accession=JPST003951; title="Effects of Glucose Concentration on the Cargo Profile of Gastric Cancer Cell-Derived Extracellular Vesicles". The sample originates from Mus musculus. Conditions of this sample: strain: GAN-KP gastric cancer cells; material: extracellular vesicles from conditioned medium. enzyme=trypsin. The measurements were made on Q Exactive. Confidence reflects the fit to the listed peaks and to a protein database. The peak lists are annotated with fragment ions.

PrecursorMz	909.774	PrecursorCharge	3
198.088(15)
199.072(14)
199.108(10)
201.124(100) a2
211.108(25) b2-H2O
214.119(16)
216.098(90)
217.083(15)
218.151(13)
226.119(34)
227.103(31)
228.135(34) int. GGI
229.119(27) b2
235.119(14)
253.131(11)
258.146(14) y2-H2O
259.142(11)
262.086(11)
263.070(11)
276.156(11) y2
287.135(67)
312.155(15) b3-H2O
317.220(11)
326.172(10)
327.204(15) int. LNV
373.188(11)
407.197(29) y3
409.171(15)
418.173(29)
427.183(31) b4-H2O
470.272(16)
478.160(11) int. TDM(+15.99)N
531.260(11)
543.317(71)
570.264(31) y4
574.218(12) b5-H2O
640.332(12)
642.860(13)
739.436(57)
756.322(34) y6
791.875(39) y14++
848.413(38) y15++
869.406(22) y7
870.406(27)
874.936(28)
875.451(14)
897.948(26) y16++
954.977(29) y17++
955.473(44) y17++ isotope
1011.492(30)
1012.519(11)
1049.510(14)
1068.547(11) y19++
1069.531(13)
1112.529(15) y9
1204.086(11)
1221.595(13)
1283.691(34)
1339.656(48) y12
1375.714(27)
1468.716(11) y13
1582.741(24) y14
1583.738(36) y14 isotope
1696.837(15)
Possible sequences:
* EVTDM(+15.99)NLNVINEGGIDKLGEYMEK [0.99]
Monoisotopic mass: 2726.2779 Da
Bonds covered: 14 of 23
Protein match: Protein Niban 2 (Niban2, Q8R1F1)
Protein positions: 368-391
Protein's organism: Mus musculus